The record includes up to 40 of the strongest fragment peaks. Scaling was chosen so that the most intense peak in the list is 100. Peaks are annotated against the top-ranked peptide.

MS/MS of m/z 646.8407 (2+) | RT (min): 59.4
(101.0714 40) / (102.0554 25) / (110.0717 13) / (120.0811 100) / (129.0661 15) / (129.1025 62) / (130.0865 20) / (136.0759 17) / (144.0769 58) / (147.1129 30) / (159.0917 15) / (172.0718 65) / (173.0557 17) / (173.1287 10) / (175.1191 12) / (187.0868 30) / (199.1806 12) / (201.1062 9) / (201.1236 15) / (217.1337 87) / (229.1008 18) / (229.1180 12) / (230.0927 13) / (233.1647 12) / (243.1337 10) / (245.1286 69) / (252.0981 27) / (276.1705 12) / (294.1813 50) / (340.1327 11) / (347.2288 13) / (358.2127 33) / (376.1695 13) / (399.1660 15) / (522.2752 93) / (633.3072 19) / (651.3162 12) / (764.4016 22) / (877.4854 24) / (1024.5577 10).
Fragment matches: 147.1129 is y1, 294.1813 is y2, 522.2752 is y4, 651.3162 is y5, 764.4016 is y6, 877.4854 is y7, 1024.5577 is y8, 172.0718 is b1, 129.1025 is y1-H2O, 130.0865 is y1-NH3, 276.1705 is y2-H2O, 633.3072 is y5-H2O, 252.0981 is b2-NH3, 399.1660 is b3-NH3, 144.0769 is a1, 201.1062 is PM-CO internal, 217.1337 is PF-CO internal, 229.1008 is PM internal, 243.1337 is IE internal, 245.1286 is PF internal, 358.2127 is PFL internal, 376.1695 is PMF internal, 101.0714 is immonium Q, 102.0554 is immonium E, 120.0811 is immonium F
Matches:
* (+43.01)-QPFLIEPMFK [80%]
Precursor neutral mass: 1291.667 Da

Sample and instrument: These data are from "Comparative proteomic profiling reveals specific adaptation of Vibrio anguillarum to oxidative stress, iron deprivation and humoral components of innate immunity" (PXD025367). Organism(s): Vibrio anguillarum. Digestion: trypsin. MS2 spectra: HCD, acquired on Q Exactive.